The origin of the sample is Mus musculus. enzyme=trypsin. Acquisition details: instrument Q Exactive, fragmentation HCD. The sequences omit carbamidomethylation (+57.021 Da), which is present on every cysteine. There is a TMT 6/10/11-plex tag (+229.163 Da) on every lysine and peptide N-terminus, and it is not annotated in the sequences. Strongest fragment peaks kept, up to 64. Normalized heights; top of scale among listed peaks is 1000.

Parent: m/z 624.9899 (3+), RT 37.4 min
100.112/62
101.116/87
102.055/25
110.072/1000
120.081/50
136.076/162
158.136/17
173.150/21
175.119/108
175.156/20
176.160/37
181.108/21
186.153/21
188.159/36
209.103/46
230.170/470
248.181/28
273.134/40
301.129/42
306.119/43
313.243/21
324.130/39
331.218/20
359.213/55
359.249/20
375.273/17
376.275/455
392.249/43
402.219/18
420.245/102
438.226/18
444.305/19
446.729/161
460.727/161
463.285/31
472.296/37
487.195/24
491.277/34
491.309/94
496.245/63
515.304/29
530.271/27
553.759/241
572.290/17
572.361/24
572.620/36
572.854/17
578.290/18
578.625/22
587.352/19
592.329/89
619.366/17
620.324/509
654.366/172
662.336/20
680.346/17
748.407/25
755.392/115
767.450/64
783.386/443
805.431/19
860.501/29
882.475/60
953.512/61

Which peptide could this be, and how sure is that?
W[Trp->Kynurenin]AEYHADIYDK (highly likely)

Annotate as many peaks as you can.
376.275 is y(1), 654.366 is y(3), 767.450 is y(4), 882.475 is y(5), 953.512 is y(6), 420.245 is b(1), 491.277 is b(2), 620.324 is b(3), 783.386 is b(4), 460.727 is b(5)^2+, 496.245 is b(6)^2+, 553.759 is b(7)^2+, 359.249 is y(1)-NH3, 392.249 is a(1), 463.285 is a(2), 592.329 is a(3), 755.392 is a(4), 181.108 is int. HA-CO, 209.103 is int. HA, 273.134 is int. YH-CO, 301.129 is int. YH, 324.130 is int. HAD, 487.195 is int. YHAD, 102.055 is imm E, 110.072 is imm H, 136.076 is imm Y, 230.170 is cleaved tag

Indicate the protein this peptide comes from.
14 kDa phosphohistidine phosphatase (Phpt1, Q9DAK9), residues 48 to 58.

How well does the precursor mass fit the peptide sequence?
The calculated m/z equals 624.9893; accordingly, the error equals +1.0 ppm.